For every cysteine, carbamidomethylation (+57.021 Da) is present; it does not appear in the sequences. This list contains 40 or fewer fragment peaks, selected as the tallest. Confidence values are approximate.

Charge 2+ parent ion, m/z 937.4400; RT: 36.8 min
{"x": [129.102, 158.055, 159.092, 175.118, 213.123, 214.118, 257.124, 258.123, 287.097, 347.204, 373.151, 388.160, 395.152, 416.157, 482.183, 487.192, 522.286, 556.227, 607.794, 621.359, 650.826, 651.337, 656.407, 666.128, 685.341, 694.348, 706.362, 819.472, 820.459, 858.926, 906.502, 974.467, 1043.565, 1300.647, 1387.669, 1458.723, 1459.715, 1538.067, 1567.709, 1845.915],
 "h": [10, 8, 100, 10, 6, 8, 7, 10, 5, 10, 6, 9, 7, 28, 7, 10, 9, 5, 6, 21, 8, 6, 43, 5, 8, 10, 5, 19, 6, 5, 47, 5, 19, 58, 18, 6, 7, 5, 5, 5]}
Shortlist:
* (+43.01)-DAWASPCHSYPLVATR	0.99
Theoretical neutral mass: 1872.8577 Da
Precursor error: +4.1 ppm
Matched intensity: 78%
Bond coverage: 9 of 15
From protein: Beta-2-syntrophin (SNTB2, Q13425)
Species: Homo sapiens
Peak annotations: 159.092: Imm-W | 1300.647: y11 | 906.502: y8 | 656.407: y6 | 416.157: b3 | 1043.565: y9 | 819.472: y7 | 1387.669: y12 | 258.123: AW internal | 347.204: y3 | 175.118: y1 | 694.348: y12++ | 487.192: b4 | 388.160: a3 | 522.286: y9++ | 650.826: y11++ | 685.341: y12-H2O++ | 395.152: PCH internal | 482.183: SPCH internal | 1459.715: y13 M+1 | 1458.723: y13

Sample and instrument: The sample was prepared from Homo sapiens. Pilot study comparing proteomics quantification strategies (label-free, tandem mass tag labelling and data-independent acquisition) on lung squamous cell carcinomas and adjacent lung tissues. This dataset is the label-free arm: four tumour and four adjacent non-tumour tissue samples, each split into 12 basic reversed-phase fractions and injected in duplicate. Sample details: material: lung tissue; clinical group: adjacent non-tumor lung; method: label-free LC-MS/MS, Q Exactive, basic reversed-phase fractionation; fraction: bRPLC fraction 09. The proteins had been digested by trypsin. Dissociation method: HCD.